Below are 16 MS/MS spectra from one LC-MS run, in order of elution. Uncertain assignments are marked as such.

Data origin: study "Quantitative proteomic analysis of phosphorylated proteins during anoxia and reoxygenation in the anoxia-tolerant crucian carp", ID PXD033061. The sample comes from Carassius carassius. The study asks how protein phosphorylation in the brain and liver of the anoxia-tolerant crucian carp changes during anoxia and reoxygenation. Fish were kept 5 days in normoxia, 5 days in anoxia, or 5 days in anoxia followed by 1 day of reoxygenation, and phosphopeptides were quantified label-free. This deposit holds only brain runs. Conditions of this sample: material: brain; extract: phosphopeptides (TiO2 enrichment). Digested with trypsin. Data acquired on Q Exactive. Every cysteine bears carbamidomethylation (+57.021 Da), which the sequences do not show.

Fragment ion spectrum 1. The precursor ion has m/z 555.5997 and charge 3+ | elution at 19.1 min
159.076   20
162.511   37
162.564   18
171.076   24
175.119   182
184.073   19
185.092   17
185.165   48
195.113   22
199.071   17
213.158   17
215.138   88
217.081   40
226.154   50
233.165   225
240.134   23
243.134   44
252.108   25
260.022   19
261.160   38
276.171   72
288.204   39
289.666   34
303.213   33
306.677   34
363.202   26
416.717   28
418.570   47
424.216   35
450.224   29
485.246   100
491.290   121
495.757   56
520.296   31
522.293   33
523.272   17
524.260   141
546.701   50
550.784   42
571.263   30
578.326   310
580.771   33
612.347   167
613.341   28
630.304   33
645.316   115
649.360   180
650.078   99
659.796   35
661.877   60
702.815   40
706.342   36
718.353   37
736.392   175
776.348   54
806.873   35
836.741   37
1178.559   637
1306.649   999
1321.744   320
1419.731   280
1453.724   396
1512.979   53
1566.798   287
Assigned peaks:
y(1) 175.119
y(2) 303.213
y(4) 491.290
y(5) 578.326
y(5)²⁺ 289.666
y(6) 649.360
y(7) 736.392
y(13)²⁺ 702.815
y(14)²⁺ 776.348
b(2) 261.160
b(4) 520.296
y(8)-NH3²⁺ 424.216
y(10)-H3PO4²⁺ 495.757
y(11)-H3PO4²⁺ 524.260
y(12)-H3PO4 1178.559
y(13)-H3PO4 1306.649
y(14)-H3PO4 1453.724
a(2) 233.165
SA internal 159.076
FK internal 276.171
Interpretation: IFKMGGS[Phospho]QSASSTKR, probability 98%

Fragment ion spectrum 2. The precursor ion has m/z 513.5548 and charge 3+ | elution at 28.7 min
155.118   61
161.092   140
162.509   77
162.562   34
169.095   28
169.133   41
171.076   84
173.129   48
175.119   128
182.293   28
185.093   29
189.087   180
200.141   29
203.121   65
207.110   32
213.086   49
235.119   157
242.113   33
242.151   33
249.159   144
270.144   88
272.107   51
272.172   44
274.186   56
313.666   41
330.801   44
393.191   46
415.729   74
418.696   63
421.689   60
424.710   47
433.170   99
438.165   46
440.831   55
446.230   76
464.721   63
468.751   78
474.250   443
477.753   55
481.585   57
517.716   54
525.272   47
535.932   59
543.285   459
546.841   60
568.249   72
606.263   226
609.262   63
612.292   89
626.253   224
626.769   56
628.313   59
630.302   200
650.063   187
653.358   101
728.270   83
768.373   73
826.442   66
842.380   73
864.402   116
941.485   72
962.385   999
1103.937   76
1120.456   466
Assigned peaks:
y(1) 175.119
y(4) 474.250
y(6) 728.270
y(7)²⁺ 433.170
y(8) 962.385
y(10) 1120.456
y(11)²⁺ 626.253
b(2) 189.087
y(6)-H3PO4 630.302
y(8)-H3PO4 864.402
b(2)-H2O 171.076
b(3)-H2O 270.144
a(2) 161.092
AP internal 169.095
PH internal 235.119
Interpretation: STVMSAPHSS[Phospho]PAMR, probability 85%; else STVMSAPHS[Phospho]SPAMR, probability 10%
Positional isomers that this scan does not fully resolve.

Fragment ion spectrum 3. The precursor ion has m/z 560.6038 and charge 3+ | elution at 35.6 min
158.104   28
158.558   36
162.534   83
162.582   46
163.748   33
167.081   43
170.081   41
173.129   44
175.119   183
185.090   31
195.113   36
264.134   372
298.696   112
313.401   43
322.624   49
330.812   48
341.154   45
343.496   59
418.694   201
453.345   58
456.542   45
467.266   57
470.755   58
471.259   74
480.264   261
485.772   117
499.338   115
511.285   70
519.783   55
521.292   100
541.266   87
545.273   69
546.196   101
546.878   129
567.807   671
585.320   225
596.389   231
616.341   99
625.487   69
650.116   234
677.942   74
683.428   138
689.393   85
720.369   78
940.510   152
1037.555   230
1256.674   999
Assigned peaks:
y(1) 175.119
y(4) 499.338
y(5) 596.389
y(5)²⁺ 298.696
y(6) 683.428
y(8) 940.510
y(8)²⁺ 470.755
y(9) 1037.555
y(10)²⁺ 567.807
y(11)²⁺ 616.341
b(2) 185.090
b(5) 546.196
b(2)-H2O 167.081
b(6)-H3PO4 545.273
Interpretation: SPS[Phospho]PPPPPCSPPVKR, probability 50%; else S[Phospho]PSPPPPPCSPPVKR, probability 50%
Positional isomers that this scan does not fully resolve.

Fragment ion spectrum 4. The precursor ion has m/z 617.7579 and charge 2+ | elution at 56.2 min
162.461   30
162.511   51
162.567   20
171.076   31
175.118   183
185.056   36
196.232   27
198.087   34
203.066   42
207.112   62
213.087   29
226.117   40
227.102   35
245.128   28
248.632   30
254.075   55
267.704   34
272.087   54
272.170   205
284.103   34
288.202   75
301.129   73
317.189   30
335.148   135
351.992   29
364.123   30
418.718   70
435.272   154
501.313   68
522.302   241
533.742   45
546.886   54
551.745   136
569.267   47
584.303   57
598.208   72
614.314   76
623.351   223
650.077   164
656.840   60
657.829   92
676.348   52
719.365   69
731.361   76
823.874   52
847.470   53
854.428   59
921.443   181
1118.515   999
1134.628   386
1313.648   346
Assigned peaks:
y(1) 175.118
y(2) 288.202
y(3) 435.272
y(4) 522.302
y(5) 623.351
y(8)-H3PO4 921.443
b(2)-H2O 198.087
Interpretation: QSDS[Phospho]NTSFLR, probability 85%; else QS[Phospho]DSNTSFLR, probability 10%
Positional isomers that this scan does not fully resolve.

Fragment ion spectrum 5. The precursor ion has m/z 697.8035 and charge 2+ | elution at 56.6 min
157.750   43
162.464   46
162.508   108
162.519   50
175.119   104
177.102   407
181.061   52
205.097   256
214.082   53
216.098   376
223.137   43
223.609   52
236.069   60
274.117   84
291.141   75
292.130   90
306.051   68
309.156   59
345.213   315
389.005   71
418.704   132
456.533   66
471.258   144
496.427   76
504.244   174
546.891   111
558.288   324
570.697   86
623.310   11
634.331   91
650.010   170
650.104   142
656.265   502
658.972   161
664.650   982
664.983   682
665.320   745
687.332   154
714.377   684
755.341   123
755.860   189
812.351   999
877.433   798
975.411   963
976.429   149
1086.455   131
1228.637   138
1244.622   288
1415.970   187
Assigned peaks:
y(3) 345.213
y(6) 656.265
y(7) 755.341
y(8) 812.351
y(9) 975.411
b(2) 205.097
b(3) 292.130
y(5)-H3PO4 471.258
y(6)-H3PO4 558.288
y(8)-H3PO4 714.377
y(9)-H3PO4 877.433
y(10)-NH3 1086.455
b(3)-H2O 274.117
a(2) 177.102
SQ internal 216.098
Interpretation: GFSQYGVSGS[Phospho]PTK, probability 95%

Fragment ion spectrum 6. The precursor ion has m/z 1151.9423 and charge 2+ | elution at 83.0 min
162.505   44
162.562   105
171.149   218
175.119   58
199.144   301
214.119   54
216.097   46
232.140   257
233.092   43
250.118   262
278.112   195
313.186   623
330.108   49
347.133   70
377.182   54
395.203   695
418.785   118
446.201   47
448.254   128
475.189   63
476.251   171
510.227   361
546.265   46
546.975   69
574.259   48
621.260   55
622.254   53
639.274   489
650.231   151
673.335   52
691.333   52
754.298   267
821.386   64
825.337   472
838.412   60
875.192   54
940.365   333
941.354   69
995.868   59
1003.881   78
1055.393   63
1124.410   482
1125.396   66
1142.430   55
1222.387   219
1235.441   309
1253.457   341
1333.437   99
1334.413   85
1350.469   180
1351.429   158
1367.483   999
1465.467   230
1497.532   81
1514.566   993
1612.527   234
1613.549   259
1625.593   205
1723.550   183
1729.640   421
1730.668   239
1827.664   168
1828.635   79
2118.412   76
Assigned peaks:
y(1) 175.119
y(2) 232.140
y(3) 395.203
y(4) 510.227
y(5) 639.274
y(6) 754.298
y(7) 825.337
y(8) 940.365
y(9) 1055.393
y(10) 1222.387
y(11) 1351.429
y(12) 1465.467
y(13) 1612.527
b(2) 199.144
b(3) 313.186
b(4) 476.251
b(6) 691.333
b(7) 838.412
y(5)-H2O 621.260
y(5)-NH3 622.254
y(10)-H3PO4 1124.410
y(11)-H3PO4 1253.457
y(11)-H2O 1333.437
y(11)-NH3 1334.413
y(12)-H3PO4 1367.483
y(13)-H3PO4 1514.566
y(15)-H3PO4 1729.640
y(17)-H3PO4²⁺ 1003.881
b(6)-H2O 673.335
b(7)-NH3 821.386
a(2) 171.149
a(4) 448.254
VN internal 214.119
SQ internal 216.097
NY-CO internal 250.118
NY internal 278.112
VNY internal 377.182
Interpretation: VVNYSQFNES[Phospho]DDADEDYGR, probability 99%

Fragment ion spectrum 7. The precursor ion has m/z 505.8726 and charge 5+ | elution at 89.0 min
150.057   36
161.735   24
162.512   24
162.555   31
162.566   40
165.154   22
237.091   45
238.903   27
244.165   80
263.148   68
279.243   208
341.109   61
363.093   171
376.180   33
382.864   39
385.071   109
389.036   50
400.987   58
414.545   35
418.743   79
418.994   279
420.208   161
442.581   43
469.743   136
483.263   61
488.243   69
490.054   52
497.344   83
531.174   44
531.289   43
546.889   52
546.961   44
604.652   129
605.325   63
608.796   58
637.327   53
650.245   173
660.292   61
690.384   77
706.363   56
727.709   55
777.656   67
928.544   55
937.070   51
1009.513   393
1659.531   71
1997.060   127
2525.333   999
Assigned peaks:
y(2) 244.165
y(12)²⁺ 690.384
b(4)²⁺ 263.148
b(7)²⁺ 420.208
b(8)²⁺ 469.743
b(9) 1009.513
b(10)³⁺ 382.864
b(17) 1997.060
b(19)³⁺ 727.709
b(6)-NH3²⁺ 376.180
p 2525.333
Interpretation: RRPDENAVAHFFRTIVSPSTPK, probability 90%

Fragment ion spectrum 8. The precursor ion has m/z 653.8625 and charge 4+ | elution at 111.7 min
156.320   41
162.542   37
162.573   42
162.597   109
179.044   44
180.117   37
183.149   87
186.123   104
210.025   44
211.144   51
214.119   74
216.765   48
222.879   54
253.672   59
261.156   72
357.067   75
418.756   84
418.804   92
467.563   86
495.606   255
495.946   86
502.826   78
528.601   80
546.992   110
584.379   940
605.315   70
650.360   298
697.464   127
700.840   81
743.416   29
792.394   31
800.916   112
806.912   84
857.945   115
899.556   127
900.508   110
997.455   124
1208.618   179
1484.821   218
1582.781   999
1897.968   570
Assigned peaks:
y(3) 261.156
y(6) 584.379
y(7) 697.464
y(9) 899.556
b(11)²⁺ 700.840
b(11)³⁺ 467.563
b(13)²⁺ 800.916
y(2)-H2O 186.123
b(13)-H2O 1582.781
b(13)-NH3²⁺ 792.394
b(16)-H2O 1897.968
LP-CO internal 183.149
LP internal 211.144
Interpretation: VRRPERPNS[Phospho]LDLSITTLPLLGGK, probability 80%; else VRRPERPNSLDLS[Phospho]ITTLPLLGGK, probability 5%
Positional isomers that this scan does not fully resolve.

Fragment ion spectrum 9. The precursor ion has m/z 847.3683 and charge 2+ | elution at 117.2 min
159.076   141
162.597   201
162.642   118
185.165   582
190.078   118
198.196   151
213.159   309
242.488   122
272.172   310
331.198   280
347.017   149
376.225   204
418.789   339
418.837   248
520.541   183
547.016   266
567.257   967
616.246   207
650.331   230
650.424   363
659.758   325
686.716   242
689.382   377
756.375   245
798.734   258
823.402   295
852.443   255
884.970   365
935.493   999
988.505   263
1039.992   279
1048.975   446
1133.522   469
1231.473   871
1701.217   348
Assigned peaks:
y(3) 331.198
y(10) 1231.473
y(10)²⁺ 616.246
y(11)²⁺ 659.758
b(2) 213.159
b(3) 376.225
y(7)-H3PO4 756.375
y(10)-H3PO4 1133.522
y(10)-H3PO4²⁺ 567.257
a(2) 185.165
Interpretation: VLYSPIS[Phospho]PCVS[Phospho]PSK, probability 90%

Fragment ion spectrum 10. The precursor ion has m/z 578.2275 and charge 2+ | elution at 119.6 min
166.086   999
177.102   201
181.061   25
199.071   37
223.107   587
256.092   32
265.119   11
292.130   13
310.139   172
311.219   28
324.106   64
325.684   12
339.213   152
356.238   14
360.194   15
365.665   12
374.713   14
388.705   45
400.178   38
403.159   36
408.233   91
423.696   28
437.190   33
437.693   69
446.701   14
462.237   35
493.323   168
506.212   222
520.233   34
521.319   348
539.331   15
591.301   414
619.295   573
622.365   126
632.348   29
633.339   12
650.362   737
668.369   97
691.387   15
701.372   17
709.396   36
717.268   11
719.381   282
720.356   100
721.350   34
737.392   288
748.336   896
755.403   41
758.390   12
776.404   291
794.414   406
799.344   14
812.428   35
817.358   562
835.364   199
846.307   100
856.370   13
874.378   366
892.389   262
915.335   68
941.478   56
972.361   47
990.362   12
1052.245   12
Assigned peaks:
y(1) 166.086
y(2) 223.107
b(2) 324.106
b(3) 437.190
b(8) 990.362
b(3)-H3PO4 339.213
b(4)-H3PO4 506.212
b(7)-H3PO4 835.364
b(7)-H2O 915.335
b(8)-H3PO4 892.389
b(8)-H2O 972.361
b(8)-H3PO4²⁺ 446.701
Interpretation: RS[Phospho]LS[Phospho]VETGF, probability 95%

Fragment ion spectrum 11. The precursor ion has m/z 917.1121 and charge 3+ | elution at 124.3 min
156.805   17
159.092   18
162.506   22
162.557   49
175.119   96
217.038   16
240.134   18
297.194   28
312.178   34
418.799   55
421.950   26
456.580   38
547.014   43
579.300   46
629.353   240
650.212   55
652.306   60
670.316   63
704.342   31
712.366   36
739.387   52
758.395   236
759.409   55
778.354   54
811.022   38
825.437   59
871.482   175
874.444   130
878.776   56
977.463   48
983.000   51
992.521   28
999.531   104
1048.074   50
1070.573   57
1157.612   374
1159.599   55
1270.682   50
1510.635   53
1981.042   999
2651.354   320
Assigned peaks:
y(1) 175.119
y(2) 312.178
y(5) 629.353
y(6) 758.395
y(7) 871.482
y(8) 999.531
y(9) 1070.573
y(10) 1157.612
y(10)²⁺ 579.300
y(11) 1270.682
y(19)²⁺ 1048.074
y(18)-NH3²⁺ 983.000
b(7)-H3PO4 670.316
PAK internal 297.194
Interpretation: GSQS[Phospho]NTLPAKGQETLSAQLEGFLHR, probability 35%; else GSQSNT[Phospho]LPAKGQETLSAQLEGFLHR, probability 30%; else GS[Phospho]QSNTLPAKGQETLSAQLEGFLHR, probability 25%
Positional isomers that this scan does not fully resolve.

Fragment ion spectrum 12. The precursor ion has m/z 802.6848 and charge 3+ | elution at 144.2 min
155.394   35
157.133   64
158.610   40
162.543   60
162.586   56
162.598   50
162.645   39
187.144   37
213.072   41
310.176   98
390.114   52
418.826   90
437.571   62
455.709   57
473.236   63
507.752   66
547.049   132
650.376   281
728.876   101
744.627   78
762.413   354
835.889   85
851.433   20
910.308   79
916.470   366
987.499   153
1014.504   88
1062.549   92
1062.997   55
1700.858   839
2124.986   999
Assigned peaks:
y(2) 310.176
y(7) 762.413
y(9) 1014.504
y(9)²⁺ 507.752
y(13)²⁺ 728.876
y(15) 1700.858
PFLD internal 473.236
Interpretation: IS[Phospho]S[Phospho]GSNPFLDITHDPNAAVYK, probability 50%; else IS[Phospho]SGS[Phospho]NPFLDITHDPNAAVYK, probability 20%; else ISS[Phospho]GS[Phospho]NPFLDITHDPNAAVYK, probability 15%
Positional isomers that this scan does not fully resolve.

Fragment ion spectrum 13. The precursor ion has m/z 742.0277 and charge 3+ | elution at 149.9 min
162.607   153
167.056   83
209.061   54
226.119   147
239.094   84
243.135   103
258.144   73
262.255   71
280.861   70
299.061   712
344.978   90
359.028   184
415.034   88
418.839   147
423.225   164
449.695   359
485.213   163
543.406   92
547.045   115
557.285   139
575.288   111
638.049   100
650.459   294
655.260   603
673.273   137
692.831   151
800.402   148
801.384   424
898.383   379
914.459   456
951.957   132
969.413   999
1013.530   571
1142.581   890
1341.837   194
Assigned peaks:
y(3) 423.225
y(6) 801.384
y(7) 914.459
y(8) 1013.530
y(9) 1142.581
b(5) 673.273
b(7) 898.383
b(7)²⁺ 449.695
b(8) 969.413
b(8)²⁺ 485.213
y(2)-H2O 258.144
b(5)-H3PO4 575.288
b(5)-H2O 655.260
b(7)-H3PO4 800.402
b(10)-H3PO4²⁺ 557.285
PQ internal 226.119
IE internal 243.135
Interpretation: RTS[Phospho]FTPQAIEVLNTYFEK, probability 55%; else RT[Phospho]SFTPQAIEVLNTYFEK, probability 25%; else RTSFT[Phospho]PQAIEVLNTYFEK, probability 10%
Positional isomers that this scan does not fully resolve.

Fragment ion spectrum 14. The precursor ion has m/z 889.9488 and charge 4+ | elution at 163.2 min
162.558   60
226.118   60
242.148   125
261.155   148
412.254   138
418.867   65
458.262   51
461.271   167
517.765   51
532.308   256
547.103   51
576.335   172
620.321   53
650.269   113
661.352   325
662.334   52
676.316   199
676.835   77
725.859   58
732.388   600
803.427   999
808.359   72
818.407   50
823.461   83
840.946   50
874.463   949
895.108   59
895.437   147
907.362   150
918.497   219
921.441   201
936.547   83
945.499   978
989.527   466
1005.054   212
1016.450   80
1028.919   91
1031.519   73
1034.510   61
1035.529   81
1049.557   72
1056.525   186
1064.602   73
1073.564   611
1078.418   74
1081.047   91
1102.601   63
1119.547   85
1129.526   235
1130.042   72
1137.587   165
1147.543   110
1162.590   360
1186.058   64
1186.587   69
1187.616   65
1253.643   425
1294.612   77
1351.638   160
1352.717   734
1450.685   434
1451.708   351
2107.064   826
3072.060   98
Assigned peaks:
y(2) 261.155
y(4) 461.271
y(5) 532.308
y(6) 661.352
y(7) 732.388
y(8) 803.427
y(9) 874.463
y(10) 945.499
y(11) 1073.564
y(20) 2107.064
b(10) 1147.543
b(11) 1294.612
b(12) 1351.638
b(12)²⁺ 676.316
b(13) 1450.685
b(13)²⁺ 725.859
b(20)²⁺ 1129.526
b(21)²⁺ 1186.058
b(24)³⁺ 895.108
y(11)-NH3 1056.525
y(20)-H3PO4²⁺ 1005.054
b(9)-H2O 1016.450
b(10)-H3PO4 1049.557
b(12)-H3PO4 1253.643
b(13)-H3PO4 1352.717
a(10) 1119.547
QL internal 242.148
b(24)³⁺ M+1 895.437
Interpretation: ILS[Phospho]DVTHSTIFGVPVS[Phospho]KSTQLLQAAAAEASLNK, probability 20%; else ILS[Phospho]DVTHSTIFGVPVSKS[Phospho]TQLLQAAAAEASLNK, probability 15%; else ILSDVTHS[Phospho]TIFGVPVS[Phospho]KSTQLLQAAAAEASLNK, probability 10%; else ILSDVT[Phospho]HSTIFGVPVS[Phospho]KSTQLLQAAAAEASLNK, probability 10%
Positional isomers that this scan does not fully resolve.

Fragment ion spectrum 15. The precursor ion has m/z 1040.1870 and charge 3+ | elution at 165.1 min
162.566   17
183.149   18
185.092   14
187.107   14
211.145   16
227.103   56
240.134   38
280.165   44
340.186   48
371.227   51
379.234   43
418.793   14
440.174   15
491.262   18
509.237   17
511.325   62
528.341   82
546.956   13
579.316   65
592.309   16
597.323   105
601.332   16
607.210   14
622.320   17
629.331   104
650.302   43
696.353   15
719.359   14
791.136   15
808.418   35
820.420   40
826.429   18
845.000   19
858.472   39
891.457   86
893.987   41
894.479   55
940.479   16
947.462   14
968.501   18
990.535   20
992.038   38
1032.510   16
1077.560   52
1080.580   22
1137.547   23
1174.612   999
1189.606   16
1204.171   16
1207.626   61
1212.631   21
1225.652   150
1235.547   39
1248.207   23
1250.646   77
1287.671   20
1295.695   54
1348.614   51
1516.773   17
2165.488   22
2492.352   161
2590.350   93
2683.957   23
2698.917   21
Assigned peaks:
y(5) 491.262
y(6) 592.309
y(8) 820.420
y(9) 891.457
y(10) 990.535
y(11) 1077.560
y(12) 1174.612
y(15) 1516.773
y(18)²⁺ 947.462
y(20)²⁺ 1032.510
b(5) 597.323
b(11) 1225.652
y(24)-H3PO4²⁺ 1212.631
b(2)-H2O 240.134
b(5)-H2O 579.316
b(11)-H2O 1207.626
b(13)-H3PO4²⁺ 696.353
IP-CO internal 183.149
PS internal 185.092
SV internal 187.107
IP internal 211.145
PE internal 227.103
PEI internal 340.186
PS[Phospho]LDN internal 607.210
PPYTGL internal 629.331
Interpretation: EKPEIPPYTGLPS[Phospho]LDNIPSVADLTAAMAK, probability 90%

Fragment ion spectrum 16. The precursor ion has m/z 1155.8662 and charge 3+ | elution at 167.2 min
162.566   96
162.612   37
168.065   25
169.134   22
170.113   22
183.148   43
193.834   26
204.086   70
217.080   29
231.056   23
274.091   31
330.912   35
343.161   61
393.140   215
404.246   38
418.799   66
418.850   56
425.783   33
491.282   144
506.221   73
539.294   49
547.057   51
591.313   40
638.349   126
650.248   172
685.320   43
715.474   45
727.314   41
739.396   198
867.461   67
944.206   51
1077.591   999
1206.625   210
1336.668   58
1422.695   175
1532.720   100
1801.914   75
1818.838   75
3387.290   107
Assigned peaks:
y(4) 404.246
y(5) 491.282
y(6) 638.349
y(7) 739.396
y(8) 867.461
y(10) 1077.591
y(10)²⁺ 539.294
y(11) 1206.625
y(13) 1422.695
b(3) 393.140
b(4) 506.221
b(13) 1532.720
SE internal 217.080
NDL internal 343.161
Interpretation: YNDLLTLDDLENLTS[Phospho]DQSEEPLQTFSSGLK, probability 50%; else YNDLLTLDDLENLT[Phospho]SDQSEEPLQTFSSGLK, probability 20%; else YNDLLT[Phospho]LDDLENLTSDQSEEPLQTFSSGLK, probability 20%
Positional isomers that this scan does not fully resolve.